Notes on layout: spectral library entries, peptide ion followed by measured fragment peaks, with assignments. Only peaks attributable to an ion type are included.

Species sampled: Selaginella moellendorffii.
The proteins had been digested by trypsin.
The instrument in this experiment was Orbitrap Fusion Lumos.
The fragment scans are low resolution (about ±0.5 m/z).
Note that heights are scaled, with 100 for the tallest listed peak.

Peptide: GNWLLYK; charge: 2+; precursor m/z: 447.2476
172.1, 16 <b2>
310.3, 38 <y2>
341.2, 10 <b3-NH3>
358.2, 12 <b3>
423.5, 61 <y3>
424.5, 8 <y3 iso1>
438.7, 100 <prec-H2O++>
536.5, 38 <y4>
537.5, 8 <y4 iso1>
567.4, 20 <b5-NH3>
568.3, 9 <b5-NH3 iso1>
584.5, 31 <b5>
585.4, 11 <b5 iso1>
722.6, 93 <y5>
723.6, 40 <y5 iso1>
730.5, 22 <b6-NH3>
731.6, 12 <b6-NH3 iso1>
747.6, 23 <b6>
748.7, 10 <b6 iso1>
Posterior probability: 95%

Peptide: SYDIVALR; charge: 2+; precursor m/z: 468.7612
175.3, 2 <y1>
223.2, 25 <a2>
251.2, 18 <b2>
288.3, 6 <y2>
359.4, 24 <y3>
360.4, 3 <y3 iso1>
366.3, 30 <b3>
367.3, 4 <b3 iso1>
451.3, 14 <a4>
458.5, 50 <y4>
459.6, 21 <y4 iso1>
479.3, 12 <b4>
480.4, 3 <b4 iso1>
560.5, 5 <b5-H2O>
561.4, 1 <b5-H2O iso1>
571.6, 20 <y5>
572.6, 6 <y5 iso1>
578.4, 18 <b5>
579.4, 6 <b5 iso1>
631.5, 3 <b6-H2O>
649.5, 7 <b6>
650.5, 2 <b6 iso1>
686.6, 100 <y6>
687.6, 37 <y6 iso1>
762.6, 4 <b7>
763.6, 2 <b7 iso1>
Posterior probability: 99%

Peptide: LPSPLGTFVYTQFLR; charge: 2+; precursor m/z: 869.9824
664.5, 23 <y5>
721.5, 90 <y12++>
765.2, 69 <y13++>
827.6, 78 <y6>
828.7, 39 <y6 iso1>
861.4, 100 <prec-H2O++>
926.7, 63 <y7>
1073.8, 69 <y8>
1074.8, 48 <y8 iso1>
1231.8, 57 <y10>
1529.1, 23 <y13>
Posterior probability: 99%